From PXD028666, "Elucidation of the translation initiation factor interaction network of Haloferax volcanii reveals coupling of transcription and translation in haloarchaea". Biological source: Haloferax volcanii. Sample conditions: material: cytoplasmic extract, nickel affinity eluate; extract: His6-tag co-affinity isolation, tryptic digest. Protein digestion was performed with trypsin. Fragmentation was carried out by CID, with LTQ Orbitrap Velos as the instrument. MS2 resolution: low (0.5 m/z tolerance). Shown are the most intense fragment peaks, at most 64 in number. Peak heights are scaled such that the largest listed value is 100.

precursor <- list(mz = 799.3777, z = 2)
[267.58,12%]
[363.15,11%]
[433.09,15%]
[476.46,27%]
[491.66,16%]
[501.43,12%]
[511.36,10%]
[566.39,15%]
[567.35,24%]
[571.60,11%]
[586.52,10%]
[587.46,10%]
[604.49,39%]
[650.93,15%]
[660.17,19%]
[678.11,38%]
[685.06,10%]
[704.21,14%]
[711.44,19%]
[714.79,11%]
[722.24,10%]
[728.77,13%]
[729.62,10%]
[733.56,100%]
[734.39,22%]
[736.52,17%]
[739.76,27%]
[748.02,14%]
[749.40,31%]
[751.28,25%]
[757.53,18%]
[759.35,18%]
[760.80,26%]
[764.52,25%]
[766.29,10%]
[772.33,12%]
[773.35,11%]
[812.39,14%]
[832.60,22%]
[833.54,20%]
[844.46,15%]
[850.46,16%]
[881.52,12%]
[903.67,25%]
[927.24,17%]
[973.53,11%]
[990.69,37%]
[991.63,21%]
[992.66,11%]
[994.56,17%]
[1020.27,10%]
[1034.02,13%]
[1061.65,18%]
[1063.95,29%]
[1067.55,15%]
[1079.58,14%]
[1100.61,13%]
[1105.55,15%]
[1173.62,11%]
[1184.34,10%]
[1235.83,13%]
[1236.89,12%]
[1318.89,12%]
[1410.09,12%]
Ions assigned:
m/z 363.15: b3
m/z 476.46: y4
m/z 587.46: y5-NH3
m/z 604.49: y5
m/z 733.56: y6
m/z 734.39: y6 iso1
m/z 749.40: b8-NH3
m/z 832.60: y7
m/z 903.67: y8
m/z 990.69: y9
m/z 991.63: y9 iso1
m/z 994.56: b10
m/z 1061.65: y10
m/z 1105.55: b11-NH3
m/z 1235.83: y12
m/z 1236.89: y12 iso1
Suggested sequence: M[Oxidation]NTSSASAVEQSLTR
Est. probability: 99%
Calculated monoisotopic mass: 1596.7413 Da | Precursor error: -0.3 ppm | Explained intensity: 36% | Bond coverage: 8 of 14 | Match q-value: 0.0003 | Protein: Helix-turn-helix transcriptional regulator (JK351_07105, A0A8T5CKX0) | Taxon: Haloferax volcanii | Neutral mass: 1596.741 Da